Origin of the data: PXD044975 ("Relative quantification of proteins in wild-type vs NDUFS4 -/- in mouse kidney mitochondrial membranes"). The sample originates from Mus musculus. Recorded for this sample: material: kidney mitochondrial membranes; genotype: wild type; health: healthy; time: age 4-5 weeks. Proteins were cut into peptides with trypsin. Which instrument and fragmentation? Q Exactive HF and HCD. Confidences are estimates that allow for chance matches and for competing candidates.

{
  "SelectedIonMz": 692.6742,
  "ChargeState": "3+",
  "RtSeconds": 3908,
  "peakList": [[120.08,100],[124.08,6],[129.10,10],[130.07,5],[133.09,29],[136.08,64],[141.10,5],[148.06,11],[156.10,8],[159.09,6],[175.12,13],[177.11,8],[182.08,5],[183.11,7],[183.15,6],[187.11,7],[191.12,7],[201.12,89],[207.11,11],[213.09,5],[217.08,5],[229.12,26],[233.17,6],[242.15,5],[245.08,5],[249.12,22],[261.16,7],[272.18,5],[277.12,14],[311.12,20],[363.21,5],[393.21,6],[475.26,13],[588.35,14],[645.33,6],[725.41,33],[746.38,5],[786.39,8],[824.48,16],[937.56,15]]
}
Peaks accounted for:
| m/z | ion |
|---|---|
| 120.08 | imm(F) |
| 201.12 | a2 |
| 725.41 | y6 |
| 229.12 | b2 |
| 249.12 | internal FE-CO |
| 824.48 | y7 |
| 937.56 | y8 |
| 588.35 | y5 |
| 277.12 | internal FE |
| 475.26 | y4 |
| 175.12 | y1 |
| 786.39 | y13^2 |
| 261.16 | internal IF |
| 233.17 | internal IF-CO |
| 363.21 | y6^2 |
| 245.08 | internal ED |
| 217.08 | internal ED-CO |
Top hit: DIFEEDENFLVHLSNVR
Probability: 0.99
Modifications: none
Calculated monoisotopic mass: 2074.9960 Da
Bond coverage: 8 of 16
Order not fixed by the main ion series: D1-I2, F3-E4, E5-F9, S14-V16